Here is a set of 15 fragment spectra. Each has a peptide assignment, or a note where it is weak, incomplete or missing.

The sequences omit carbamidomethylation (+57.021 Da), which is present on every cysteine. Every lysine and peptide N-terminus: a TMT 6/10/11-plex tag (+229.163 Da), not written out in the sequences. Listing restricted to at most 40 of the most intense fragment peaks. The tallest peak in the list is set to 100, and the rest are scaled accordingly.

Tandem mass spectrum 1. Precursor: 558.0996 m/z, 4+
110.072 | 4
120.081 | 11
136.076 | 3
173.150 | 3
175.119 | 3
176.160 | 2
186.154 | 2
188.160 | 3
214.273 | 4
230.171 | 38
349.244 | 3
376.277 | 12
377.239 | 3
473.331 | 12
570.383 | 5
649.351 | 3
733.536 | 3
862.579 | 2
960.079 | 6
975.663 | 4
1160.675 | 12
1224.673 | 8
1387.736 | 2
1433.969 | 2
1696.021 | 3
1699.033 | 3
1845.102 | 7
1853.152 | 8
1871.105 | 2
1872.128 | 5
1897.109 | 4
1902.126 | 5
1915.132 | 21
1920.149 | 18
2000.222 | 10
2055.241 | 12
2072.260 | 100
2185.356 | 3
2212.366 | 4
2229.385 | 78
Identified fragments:
376.28	y1 +K
733.54	y2 +K
862.58	y3 +E
975.66	y4 +L
1433.97	y6 +TK
1853.15	y10
377.24	b1 +F
649.35	b4 +GTN
349.24	a1
2229.39	precursor
120.08	imm(F)
230.17	intact tag
Match: FGTNFTKLEKK
Confidence in the match: 90%
PTMs: only the fixed ones; Formula: C93[13C]16H177N19[15N]4O25; Intensity explained: 39%; Stretches of unproven order: G2-N4, T6-K7

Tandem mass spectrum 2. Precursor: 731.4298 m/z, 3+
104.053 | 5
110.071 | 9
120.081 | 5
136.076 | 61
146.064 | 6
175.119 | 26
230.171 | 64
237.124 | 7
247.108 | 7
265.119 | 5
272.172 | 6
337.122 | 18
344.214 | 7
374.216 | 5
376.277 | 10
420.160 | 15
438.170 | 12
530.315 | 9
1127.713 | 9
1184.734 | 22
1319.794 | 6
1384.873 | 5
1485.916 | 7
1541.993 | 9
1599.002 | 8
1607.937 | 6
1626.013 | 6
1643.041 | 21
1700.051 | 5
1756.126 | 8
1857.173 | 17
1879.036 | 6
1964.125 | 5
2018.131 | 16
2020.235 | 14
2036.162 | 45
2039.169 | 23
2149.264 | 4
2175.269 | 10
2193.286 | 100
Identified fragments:
376.28	y1 +K
1319.79	y7
344.21	b1 +N
230.17	intact tag
Match: NLESTVSQIEKEK
Confidence in the match: 90%
PTMs: only the fixed ones; Formula: C87[13C]12H169N20[15N]3O31; Intensity explained: 14%; Stretches of unproven order: L2-V6, S7-E12

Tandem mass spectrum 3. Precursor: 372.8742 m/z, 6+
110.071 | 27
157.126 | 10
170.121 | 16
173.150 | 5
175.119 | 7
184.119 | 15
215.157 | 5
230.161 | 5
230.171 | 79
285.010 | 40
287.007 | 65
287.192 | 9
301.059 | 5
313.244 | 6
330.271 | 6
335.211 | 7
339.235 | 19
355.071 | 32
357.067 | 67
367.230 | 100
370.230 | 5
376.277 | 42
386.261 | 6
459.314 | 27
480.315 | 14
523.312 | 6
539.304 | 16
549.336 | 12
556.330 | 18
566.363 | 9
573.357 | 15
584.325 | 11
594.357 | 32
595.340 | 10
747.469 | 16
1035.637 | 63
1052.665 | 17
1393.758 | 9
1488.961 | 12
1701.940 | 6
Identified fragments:
175.12	y1 +R
747.47	y5
1701.94	y10
287.19	b1 +G
370.23	b2-CH4SO
110.07	imm(H)
230.17	intact tag
Match: GM(ox)PHKCYHGKTGR
Confidence in the match: 90%
PTMs: oxidation on M2; Formula: C88[13C]12H161N26[15N]3O24S2; Intensity explained: 17%; Stretches of unproven order: M2-P3, H4-H8, G9-G12

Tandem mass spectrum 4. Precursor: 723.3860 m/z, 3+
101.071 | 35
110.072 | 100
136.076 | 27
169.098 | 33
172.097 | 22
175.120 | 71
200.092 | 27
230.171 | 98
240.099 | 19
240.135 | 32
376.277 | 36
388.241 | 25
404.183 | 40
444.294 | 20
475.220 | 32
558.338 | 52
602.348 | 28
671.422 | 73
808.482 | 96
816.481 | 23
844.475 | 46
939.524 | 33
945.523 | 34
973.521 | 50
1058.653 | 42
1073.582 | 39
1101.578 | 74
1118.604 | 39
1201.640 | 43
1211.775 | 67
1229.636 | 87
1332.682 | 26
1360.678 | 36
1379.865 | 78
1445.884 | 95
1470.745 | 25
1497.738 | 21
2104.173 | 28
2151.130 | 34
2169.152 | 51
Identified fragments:
175.12	y1 +R
444.29	y4 +VGL
558.34	y5 +N
671.42	y6 +L
808.48	y7 +H
939.52	y8 +M
602.35	b3 +RSE
844.48	b5 +LE
973.52	b6 +E
1101.58	b7 +Q
1229.64	b8 +Q
1360.68	b9 +M
1497.74	b10 +H
816.48	a5
945.52	a6
1073.58	a7
1201.64	a8
1332.68	a9
101.07	imm(Q)
110.07	imm(H)
230.17	intact tag
Match: RSELEEQQMHLNVGLR
Confidence in the match: 99%
PTMs: only the fixed ones; Formula: C88[13C]4H155N28[15N]O29S; Intensity explained: 59%; Stretches of unproven order: R1-E3, L4-E5, V13-L15

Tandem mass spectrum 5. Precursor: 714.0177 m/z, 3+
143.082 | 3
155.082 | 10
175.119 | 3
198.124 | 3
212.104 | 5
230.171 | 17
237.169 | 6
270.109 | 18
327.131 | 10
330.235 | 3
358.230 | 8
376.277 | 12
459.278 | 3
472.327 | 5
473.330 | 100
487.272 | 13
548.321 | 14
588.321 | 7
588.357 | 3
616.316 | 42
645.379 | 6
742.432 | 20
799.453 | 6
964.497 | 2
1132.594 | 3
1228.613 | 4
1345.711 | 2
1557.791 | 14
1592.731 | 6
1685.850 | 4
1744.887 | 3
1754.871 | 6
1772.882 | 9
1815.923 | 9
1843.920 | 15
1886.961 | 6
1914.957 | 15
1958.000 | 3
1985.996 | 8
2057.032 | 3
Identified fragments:
175.12	y1 +R
548.32	y4 +PYI
1132.59	b6
1592.73	b10
230.17	intact tag
Match: DAKEDDCGQDPYIR
Confidence in the match: 60%

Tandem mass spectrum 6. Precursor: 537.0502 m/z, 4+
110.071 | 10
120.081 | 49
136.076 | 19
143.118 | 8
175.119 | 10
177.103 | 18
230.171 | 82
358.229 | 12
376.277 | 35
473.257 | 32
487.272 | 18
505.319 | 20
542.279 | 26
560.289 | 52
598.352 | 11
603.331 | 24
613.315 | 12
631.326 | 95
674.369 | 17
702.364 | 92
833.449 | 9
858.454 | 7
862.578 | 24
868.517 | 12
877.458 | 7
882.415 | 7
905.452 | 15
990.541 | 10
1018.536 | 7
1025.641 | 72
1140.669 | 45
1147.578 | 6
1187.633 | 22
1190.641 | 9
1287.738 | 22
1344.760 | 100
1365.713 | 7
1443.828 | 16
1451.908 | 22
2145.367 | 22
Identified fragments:
376.28	y1 +K
505.32	y2 +E
862.58	y3 +K
1025.64	y4 +Y
1140.67	y5 +D
1287.74	y6 +F
1344.76	y7 +G
1443.83	y8 +V
358.23	b1 +Q
473.26	b2 +D
560.29	b3 +S
631.33	b4 +A
702.36	b5 +A
858.45	b7 +VG
542.28	b3-H2O
613.32	b4-H2O
603.33	a4
674.37	a5
120.08	imm(F)
136.08	imm(Y)
230.17	intact tag
Match: QDSAAVGFDYKEK
Confidence in the match: 99%
PTMs: only the fixed ones; Formula: C88[13C]12H156N19[15N]3O29; Intensity explained: 79%; Stretches of unproven order: none

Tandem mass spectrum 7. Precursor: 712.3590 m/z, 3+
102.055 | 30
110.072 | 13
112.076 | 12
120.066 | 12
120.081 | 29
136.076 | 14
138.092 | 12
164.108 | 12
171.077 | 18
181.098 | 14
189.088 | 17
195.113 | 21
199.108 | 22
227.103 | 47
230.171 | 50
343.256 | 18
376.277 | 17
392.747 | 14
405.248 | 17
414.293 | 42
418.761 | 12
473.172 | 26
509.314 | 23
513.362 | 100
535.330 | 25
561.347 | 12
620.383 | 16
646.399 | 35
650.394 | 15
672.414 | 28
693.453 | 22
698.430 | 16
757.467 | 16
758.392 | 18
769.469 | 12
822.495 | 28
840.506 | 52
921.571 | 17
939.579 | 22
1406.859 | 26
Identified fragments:
120.07	y1 +T
343.26	b1 +L
414.29	b2 +A
513.36	b3 +V
840.51	b6 +PTE
939.58	b7 +V
102.06	y1-H2O
189.09	y2-H2O
693.45	b5-H2O
822.50	b6-H2O
921.57	b7-H2O
473.17	int(PEMD)
230.17	intact tag
Match: LAVPTEVSTEVPEMDTST
Confidence in the match: 90%
PTMs: only the fixed ones; Formula: C88[13C]4H152N19[15N]O35S; Intensity explained: 46%; Stretches of unproven order: P4-E6, S8-S17

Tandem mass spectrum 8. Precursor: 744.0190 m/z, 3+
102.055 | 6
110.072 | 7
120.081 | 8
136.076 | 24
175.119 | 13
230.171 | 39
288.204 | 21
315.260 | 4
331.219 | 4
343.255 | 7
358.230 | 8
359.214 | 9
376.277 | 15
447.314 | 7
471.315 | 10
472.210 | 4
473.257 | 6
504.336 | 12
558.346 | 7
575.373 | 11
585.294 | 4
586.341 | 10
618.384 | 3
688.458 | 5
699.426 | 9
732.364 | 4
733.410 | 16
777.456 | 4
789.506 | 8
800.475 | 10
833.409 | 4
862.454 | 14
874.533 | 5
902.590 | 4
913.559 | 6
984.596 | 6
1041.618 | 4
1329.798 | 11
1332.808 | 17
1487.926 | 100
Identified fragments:
175.12	y1 +R
472.21	y3 +CH
585.29	y4 +L
732.36	y5 +F
833.41	y6 +T
358.23	b1 +Q
471.32	b2 +I
618.38	b3 +F
733.41	b4 +D
862.45	b5 +E
102.06	imm(E)
110.07	imm(H)
120.08	imm(F)
136.08	imm(Y)
230.17	intact tag
Match: QIFDEYENETFLCHR
Confidence in the match: 99%
PTMs: only the fixed ones; Formula: C96[13C]4H145N24[15N]O31S; Intensity explained: 36%; Stretches of unproven order: Y6-E9, C13-H14

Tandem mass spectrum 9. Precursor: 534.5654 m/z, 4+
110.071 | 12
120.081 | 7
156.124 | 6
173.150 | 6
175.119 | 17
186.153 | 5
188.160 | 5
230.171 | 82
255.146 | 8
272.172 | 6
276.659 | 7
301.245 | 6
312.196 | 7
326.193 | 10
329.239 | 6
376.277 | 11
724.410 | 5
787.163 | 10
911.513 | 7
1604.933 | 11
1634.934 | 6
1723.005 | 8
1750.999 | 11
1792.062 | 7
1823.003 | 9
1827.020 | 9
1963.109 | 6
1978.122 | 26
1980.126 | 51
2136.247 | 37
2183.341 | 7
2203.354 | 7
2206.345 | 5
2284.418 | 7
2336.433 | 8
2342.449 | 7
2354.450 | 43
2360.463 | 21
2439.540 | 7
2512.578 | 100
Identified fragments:
175.12	y1 +R
272.17	y2 +P
1751.00	b9
255.15	y2-NH3
1723.01	a9
120.08	imm(F)
230.17	intact tag
Match: DATEKNKEFLPR
Confidence in the match: 90%
PTMs: only the fixed ones; Formula: C87[13C]12H162N21[15N]3O27; Intensity explained: 22%; Stretches of unproven order: D1-F9

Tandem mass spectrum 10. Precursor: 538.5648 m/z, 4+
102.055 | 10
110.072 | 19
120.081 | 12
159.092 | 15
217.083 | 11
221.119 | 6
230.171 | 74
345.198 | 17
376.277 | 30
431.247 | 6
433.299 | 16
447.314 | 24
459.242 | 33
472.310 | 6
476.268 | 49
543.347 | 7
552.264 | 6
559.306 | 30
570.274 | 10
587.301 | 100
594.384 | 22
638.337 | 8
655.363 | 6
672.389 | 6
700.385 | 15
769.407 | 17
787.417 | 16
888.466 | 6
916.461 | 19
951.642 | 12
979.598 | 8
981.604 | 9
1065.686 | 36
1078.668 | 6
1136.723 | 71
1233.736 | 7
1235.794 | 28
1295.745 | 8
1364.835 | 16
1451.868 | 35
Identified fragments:
376.28	y1 +K
447.31	y2 +A
594.38	y3 +F
951.64	y4 +K
1065.69	y5 +N
1136.72	y6 +A
1235.79	y7 +V
1364.84	y8 +E
1451.87	y9 +S
345.20	b1 +D
459.24	b2 +N
587.30	b3 +Q
700.39	b4 +L
787.42	b5 +S
916.46	b6 +E
570.27	b3-NH3
769.41	b5-H2O
431.25	a2
559.31	a3
672.39	a4
888.47	a6
217.08	int(SE)
472.31	int(NK)
543.35	int(ANK)
102.06	imm(E)
120.08	imm(F)
230.17	intact tag
Match: DNQLSEVANKFAK
Confidence in the match: 99%
PTMs: only the fixed ones; Formula: C87[13C]12H162N21[15N]3O28; Intensity explained: 80%; Stretches of unproven order: none

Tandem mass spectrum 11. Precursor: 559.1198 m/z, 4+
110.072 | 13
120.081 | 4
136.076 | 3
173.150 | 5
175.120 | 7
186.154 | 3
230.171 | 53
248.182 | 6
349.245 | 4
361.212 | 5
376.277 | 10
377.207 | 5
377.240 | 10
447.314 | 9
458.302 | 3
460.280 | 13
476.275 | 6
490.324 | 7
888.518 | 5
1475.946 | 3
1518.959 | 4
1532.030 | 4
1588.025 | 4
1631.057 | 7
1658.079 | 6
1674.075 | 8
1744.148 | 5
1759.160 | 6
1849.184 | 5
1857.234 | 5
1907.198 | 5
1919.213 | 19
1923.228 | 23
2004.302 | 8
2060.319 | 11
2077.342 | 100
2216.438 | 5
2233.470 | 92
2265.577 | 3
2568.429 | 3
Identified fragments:
376.28	y1 +K
447.31	y2 +A
1631.06	y9
1744.15	y10 +I
1857.23	y11 +I
377.24	b1 +F
490.32	b2 +I
1674.08	b9
349.25	a1
2233.47	precursor
120.08	imm(F)
230.17	intact tag
Match: FIIGKKGQNLAK
Confidence in the match: 90%
PTMs: only the fixed ones; Formula: C93[13C]16H185N21[15N]4O23; Intensity explained: 43%; Stretches of unproven order: G4-N9

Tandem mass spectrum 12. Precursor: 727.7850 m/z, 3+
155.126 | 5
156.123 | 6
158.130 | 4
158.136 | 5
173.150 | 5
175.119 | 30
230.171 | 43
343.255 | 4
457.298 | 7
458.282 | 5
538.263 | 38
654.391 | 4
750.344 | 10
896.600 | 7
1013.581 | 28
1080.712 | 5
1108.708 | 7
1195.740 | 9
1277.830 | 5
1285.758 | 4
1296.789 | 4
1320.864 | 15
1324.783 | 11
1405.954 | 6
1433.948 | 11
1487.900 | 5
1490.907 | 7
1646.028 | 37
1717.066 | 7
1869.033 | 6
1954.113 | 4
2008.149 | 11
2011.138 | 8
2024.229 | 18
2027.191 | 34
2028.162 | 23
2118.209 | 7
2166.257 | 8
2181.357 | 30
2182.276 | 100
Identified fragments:
896.60	y3 +YKK
343.26	b1 +L
457.30	b2 +N
1285.76	b7
230.17	intact tag
Match: LNLENKDYKK
Confidence in the match: 90%
PTMs: only the fixed ones; Formula: C88[13C]16H173N19[15N]4O26; Intensity explained: 11%; Stretches of unproven order: L3-D7, Y8-K10

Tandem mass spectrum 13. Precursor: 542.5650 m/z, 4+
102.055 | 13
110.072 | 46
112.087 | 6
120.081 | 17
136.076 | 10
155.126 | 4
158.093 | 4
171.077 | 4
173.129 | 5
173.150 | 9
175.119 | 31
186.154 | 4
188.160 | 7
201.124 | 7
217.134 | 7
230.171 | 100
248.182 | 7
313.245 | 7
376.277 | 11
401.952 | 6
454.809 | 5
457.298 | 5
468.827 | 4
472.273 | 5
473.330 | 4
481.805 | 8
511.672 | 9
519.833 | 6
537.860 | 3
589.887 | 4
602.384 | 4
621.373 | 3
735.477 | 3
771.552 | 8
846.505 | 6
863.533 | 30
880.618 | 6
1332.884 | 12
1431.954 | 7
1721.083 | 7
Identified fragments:
175.12	y1 +R
771.55	b3 +KAI
454.81	b4^2+ +H
158.09	y1-NH3
102.06	imm(E)
110.07	imm(H)
112.09	imm(R-NH3)
120.08	imm(F)
230.17	intact tag
Match: KAIHEVFEVGVTSHR
Confidence in the match: 60%

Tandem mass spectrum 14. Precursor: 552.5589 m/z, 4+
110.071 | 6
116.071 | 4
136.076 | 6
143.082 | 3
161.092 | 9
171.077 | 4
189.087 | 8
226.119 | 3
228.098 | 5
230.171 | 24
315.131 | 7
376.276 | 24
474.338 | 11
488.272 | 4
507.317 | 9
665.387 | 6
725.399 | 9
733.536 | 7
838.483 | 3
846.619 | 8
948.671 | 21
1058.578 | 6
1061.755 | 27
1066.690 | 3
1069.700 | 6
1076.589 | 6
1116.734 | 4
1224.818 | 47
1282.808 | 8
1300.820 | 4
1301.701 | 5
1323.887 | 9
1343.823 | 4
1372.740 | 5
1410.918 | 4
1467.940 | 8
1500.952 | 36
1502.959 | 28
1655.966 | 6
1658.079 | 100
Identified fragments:
376.28	y1 +K
507.32	y2 +M
665.39	y4 +SA
725.40	b4
838.48	b5 +I
488.27	b6^2+ +H
1076.59	b7 +T
1301.70	b10 +PAG
1372.74	b11 +A
1058.58	b7-H2O
110.07	imm(H)
230.17	intact tag
Match: CVVHIHTPAGAAVSAMK
Confidence in the match: 99%
PTMs: only the fixed ones; Formula: C91[13C]8H165N25[15N]2O25S2; Intensity explained: 22%; Stretches of unproven order: C1-H4, P8-G10, A12-V13, S14-A15

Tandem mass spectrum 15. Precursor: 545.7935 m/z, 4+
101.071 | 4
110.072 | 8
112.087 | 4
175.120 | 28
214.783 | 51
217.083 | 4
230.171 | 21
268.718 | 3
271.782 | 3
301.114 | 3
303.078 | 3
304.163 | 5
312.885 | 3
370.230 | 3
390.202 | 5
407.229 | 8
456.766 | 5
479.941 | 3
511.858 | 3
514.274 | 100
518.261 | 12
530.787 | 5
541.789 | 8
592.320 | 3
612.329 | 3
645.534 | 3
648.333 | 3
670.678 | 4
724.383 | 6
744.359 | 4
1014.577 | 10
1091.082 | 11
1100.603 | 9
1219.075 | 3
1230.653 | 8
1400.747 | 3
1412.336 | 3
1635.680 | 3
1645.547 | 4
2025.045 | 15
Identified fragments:
175.12	y1 +R
390.20	b1 +C
518.26	b2 +Q
744.36	b4 +PE
101.07	imm(Q)
110.07	imm(H)
112.09	imm(R-NH3)
230.17	intact tag
Match: CQPEANKPTHNNRR
Confidence in the match: 90%
PTMs: only the fixed ones; Formula: C84[13C]8H152N30[15N]2O27S; Intensity explained: 23%; Stretches of unproven order: P3-E4, A5-R13

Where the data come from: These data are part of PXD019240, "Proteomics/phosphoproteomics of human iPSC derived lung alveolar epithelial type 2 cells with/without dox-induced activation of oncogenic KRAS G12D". Material from Homo sapiens was analysed. Tryptic digestion, TMT 10-plex labelling of eight samples, pooling, basic reversed-phase HPLC into 12 fractions; each fraction analysed directly for proteome and after phosphopeptide enrichment; HCD on Q Exactive HF-X; MaxQuant/Andromeda peak lists. The peptides come from proteins digested with trypsin. Instrument | Q Exactive HF-X. Peaks come from MaxQuant's processed lists, in which most multiply charged fragments are given as 1+.